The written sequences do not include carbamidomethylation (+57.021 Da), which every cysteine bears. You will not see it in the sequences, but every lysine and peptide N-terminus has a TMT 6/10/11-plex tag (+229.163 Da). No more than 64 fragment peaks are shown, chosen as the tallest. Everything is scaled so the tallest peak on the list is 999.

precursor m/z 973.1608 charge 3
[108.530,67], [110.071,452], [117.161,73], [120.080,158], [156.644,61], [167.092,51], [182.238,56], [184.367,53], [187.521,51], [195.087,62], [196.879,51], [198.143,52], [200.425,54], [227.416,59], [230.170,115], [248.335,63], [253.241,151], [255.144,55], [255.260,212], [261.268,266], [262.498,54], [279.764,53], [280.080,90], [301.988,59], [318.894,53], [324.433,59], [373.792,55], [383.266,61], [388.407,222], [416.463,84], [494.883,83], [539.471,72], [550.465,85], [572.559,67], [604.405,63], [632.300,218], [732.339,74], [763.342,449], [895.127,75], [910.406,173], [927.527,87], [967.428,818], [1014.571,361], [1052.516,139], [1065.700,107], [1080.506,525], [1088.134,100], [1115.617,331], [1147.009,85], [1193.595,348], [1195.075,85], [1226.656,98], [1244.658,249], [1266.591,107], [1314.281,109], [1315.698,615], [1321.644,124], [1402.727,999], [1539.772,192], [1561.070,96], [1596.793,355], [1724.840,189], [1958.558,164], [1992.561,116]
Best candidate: ACGNMFGLLQGHSAETSGGLLMALPR, probability 99%
PTMs: only the fixed ones
Elemental formula: C122[13C]4H206N35[15N]O37S3
Theoretical neutral mass: 2916.4611 Da
Bond coverage: 13 of 25
From protein: Selenide, water dikinase (MGAL_10B046055, A0A8B6EP28)
Protein positions: 248-273
Precursor neutral mass: 2916.461 Da
Order taken from the database: A1-N4, S17-R26
Explained peaks: 1014.571 = y10, 1115.617 = y11 +T, 1244.658 = y12 +E, 1315.698 = y13 +A, 1402.727 = y14 +S, 1539.772 = y15 +H, 1596.793 = y16 +G, 632.300 = b4, 763.342 = b5 +M, 910.406 = b6 +F, 967.428 = b7 +G, 1080.506 = b8 +L, 1193.595 = b9 +L, 1321.644 = b10 +Q, 255.144 = y2-NH3, 1226.656 = y12-H2O, 1052.516 = a8, 167.092 = GH-CO internal, 195.087 = GH internal, 110.071 = Imm-H, 120.080 = Imm-F, 230.170 = intact tag

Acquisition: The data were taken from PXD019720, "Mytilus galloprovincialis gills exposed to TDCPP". The sample was sourced from Mytilus galloprovincialis. Recorded for this sample: run type: fraction series; material: gills; mixed conditions: control, solvent control (acetone) and TDCPP 10 µg/L at 7 and 28 days; extract: high pH reversed-phase peptide fraction; fraction: fraction 8. Digestion of the proteins employed trypsin. The experiment used LTQ Orbitrap Elite as its mass spectrometer.